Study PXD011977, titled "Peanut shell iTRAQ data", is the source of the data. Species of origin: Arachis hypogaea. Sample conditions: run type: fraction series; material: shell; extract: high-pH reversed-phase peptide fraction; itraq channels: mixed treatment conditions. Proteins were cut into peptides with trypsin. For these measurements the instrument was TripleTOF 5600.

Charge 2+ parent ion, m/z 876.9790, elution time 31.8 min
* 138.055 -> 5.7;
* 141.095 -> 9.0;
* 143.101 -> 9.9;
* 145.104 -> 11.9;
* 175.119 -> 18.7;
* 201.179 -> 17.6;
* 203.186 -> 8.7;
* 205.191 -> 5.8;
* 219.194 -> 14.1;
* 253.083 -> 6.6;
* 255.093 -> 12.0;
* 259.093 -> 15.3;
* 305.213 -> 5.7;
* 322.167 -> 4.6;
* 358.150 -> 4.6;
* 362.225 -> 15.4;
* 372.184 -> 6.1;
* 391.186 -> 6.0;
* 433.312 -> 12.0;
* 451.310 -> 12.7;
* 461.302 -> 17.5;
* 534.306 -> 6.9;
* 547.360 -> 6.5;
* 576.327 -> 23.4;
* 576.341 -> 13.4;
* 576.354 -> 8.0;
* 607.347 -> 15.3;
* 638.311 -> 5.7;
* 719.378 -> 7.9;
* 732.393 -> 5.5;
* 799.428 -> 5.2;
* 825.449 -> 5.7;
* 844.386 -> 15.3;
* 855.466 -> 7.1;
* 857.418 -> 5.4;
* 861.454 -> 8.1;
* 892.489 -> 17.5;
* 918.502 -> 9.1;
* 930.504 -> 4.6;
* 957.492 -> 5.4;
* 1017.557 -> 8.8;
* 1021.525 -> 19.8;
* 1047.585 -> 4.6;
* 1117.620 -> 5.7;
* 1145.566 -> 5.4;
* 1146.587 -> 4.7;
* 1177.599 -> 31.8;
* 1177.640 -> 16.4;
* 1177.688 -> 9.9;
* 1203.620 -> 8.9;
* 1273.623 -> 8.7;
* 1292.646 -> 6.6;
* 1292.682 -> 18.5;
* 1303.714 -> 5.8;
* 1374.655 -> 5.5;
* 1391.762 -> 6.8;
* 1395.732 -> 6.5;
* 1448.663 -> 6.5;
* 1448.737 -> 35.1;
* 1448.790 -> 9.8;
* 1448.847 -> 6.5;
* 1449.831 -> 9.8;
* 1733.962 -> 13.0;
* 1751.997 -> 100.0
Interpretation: [iTRAQ8plex]-GVDGVEGVEGVLYR, 99%
Formula: C70[13C]7H125N20[15N]O25
Matched intensity: 26%
Cleavages seen: 8 of 13
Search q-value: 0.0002
Order not shown by the fragments: G1-V2, G4-V5, G7-V8, V11-Y13
Fragment annotation:
y1+: 175.119
y5+: 607.347
y8+: 892.489
y9+: 1021.525
y11+: 1177.640
y12+: 1292.646
b2+: 461.302
b3+: 576.327
b6+: 861.454
b8+: 1017.557
b9+: 1146.587
b10+: 1203.620
y6-NH3+: 719.378
y12-NH3++: 638.311
a2+: 433.312
tag ion: 305.213